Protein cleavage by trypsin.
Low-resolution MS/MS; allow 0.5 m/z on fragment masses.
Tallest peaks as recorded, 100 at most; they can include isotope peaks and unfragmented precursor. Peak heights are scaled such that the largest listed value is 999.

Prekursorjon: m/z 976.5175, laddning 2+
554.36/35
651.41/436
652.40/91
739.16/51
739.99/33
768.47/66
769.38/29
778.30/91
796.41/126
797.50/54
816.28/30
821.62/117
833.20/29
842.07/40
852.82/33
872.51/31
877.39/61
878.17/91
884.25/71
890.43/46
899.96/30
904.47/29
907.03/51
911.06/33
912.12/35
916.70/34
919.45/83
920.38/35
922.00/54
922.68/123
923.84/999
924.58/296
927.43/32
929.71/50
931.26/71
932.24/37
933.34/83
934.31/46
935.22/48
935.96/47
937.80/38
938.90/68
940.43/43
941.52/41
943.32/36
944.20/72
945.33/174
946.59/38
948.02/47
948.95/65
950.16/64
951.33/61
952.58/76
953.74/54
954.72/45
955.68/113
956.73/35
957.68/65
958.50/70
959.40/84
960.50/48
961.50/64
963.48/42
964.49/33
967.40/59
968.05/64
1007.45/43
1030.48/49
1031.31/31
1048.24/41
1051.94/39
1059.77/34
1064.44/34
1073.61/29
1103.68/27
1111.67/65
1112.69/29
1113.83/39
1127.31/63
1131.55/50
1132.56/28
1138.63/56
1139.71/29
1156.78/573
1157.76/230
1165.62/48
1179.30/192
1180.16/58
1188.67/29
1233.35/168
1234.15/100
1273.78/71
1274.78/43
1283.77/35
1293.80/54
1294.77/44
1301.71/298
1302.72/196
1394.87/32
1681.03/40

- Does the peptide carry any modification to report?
  Reportable modification: yes; carbamidomethylation on C5.

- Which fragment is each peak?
  y_5 554.36; y_6 651.41; y_6 isotope 652.40; a_7 768.47; y_14^2+ or b_7-18 778.30; b_7 796.41; b_7 isotope 797.50; y_8 821.62; y_9 922.68; b_9 1030.48; b_9 isotope 1031.31; y_10 1059.77; b_10 1131.55; b_10 isotope 1132.56; y_11 1156.78; y_11 isotope 1157.76; b_11 1188.67; b_12-18 1283.77; y_12 1293.80; y_12 isotope 1294.77; b_12 1301.71; b_12 isotope 1302.72; y_13 1394.87; b_16 1681.03

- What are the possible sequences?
  VVAQC[+57.0215]THPHTGLPPGKPR
ID confidence: 99%

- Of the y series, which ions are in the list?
  y5, y6, y8, y9, y10, y11, y12 and y13.

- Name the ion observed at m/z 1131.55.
  The peak at m/z 1131.55 is assigned to b_10, which represents the first 10 residues (VVAQCTHPHT), charge 1+.